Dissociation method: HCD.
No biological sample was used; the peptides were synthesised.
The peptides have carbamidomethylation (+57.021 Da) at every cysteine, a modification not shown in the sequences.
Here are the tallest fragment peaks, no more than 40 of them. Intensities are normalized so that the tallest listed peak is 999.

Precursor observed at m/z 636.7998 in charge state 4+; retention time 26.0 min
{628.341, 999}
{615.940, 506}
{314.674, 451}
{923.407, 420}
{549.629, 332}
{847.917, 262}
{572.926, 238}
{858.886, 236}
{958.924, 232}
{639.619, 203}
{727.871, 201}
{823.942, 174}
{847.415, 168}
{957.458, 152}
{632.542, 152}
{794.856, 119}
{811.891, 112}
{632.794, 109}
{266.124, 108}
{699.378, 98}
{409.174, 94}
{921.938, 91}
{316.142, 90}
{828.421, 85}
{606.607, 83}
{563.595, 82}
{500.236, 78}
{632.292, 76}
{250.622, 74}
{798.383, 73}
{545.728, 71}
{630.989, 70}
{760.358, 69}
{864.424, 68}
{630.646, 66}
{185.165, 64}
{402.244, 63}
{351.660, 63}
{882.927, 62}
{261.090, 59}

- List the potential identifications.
  HQPHMADSWPRSSAQEAPELNR, probability 99%

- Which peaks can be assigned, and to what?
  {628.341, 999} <y5>
{615.940, 506} <b16 3+>
{314.674, 451} <y5 2+>
{923.407, 420} <b16 2+>
{549.629, 332} <unassigned>
{847.917, 262} <unassigned>
{572.926, 238} <b15 3+>
{858.886, 236} <b15 2+>
{958.924, 232} <b17 2+>
{639.619, 203} <b17 3+>
{727.871, 201} <y13 2+>
{823.942, 174} <unassigned>
{847.415, 168} <unassigned>
{957.458, 152} <y17 2+>
{632.542, 152} <p-NH3 4+>
{794.856, 119} <b14 2+>
{811.891, 112} <unassigned>
{632.794, 109} <p-NH3 4+ M+1>
{266.124, 108} <b2>
{699.378, 98} <y6>
{409.174, 94} <b7 2+>
{921.938, 91} <y16 2+>
{316.142, 90} <b5 2+>
{828.421, 85} <y7>
{606.607, 83} <unassigned>
{563.595, 82} <unassigned>
{500.236, 78} <b4>
{632.292, 76} <p-H2O 4+>
{250.622, 74} <b4 2+>
{798.383, 73} <unassigned>
{545.728, 71} <b9 2+>
{630.989, 70} <unassigned>
{760.358, 69} <y20 3+>
{864.424, 68} <y15 2+>
{630.646, 66} <unassigned>
{185.165, 64} <unassigned>
{402.244, 63} <y3>
{351.660, 63} <b6 2+>
{882.927, 62} <unassigned>
{261.090, 59} <unassigned>

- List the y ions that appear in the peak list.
  y3, y5, y6, y7, y13, y15, y16, y17 and y20.

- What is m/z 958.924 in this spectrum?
  For m/z 958.924, the assignment is b17 2+: the first 17 residues (HQPHMADSWPRSSAQEA), charge 2+.